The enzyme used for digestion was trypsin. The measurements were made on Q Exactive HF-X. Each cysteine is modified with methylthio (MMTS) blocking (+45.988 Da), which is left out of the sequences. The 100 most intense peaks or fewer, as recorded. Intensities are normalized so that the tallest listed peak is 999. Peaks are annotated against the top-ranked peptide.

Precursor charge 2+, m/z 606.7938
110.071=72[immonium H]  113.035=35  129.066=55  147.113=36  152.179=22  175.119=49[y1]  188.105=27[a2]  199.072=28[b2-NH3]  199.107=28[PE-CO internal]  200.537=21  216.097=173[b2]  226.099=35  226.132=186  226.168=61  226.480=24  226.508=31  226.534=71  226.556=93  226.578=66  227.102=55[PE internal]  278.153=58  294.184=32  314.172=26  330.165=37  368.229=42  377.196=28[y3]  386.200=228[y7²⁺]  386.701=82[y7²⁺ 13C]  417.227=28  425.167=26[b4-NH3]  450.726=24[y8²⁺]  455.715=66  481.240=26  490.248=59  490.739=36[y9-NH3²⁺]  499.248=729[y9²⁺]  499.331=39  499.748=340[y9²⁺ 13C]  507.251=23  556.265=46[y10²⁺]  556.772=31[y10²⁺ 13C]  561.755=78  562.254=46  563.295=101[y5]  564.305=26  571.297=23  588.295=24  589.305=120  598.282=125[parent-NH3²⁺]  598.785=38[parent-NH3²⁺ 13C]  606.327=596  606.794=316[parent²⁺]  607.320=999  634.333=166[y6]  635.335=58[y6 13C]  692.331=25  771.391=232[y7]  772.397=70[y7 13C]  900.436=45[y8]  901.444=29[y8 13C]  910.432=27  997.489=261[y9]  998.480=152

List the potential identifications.
TNPEHASVAMR
Probability: 0.99

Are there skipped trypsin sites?
Missed sites: 0.

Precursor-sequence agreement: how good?
m/z calculated: 606.7931. Resulting error: +1.1 ppm.

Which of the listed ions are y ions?
y1, y3, y5, y6, y7, y8, y9 and y10.

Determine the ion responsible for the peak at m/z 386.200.
m/z 386.200 is assigned as y7²⁺, that is, the last 7 residues (HASVAMR), charge 2+.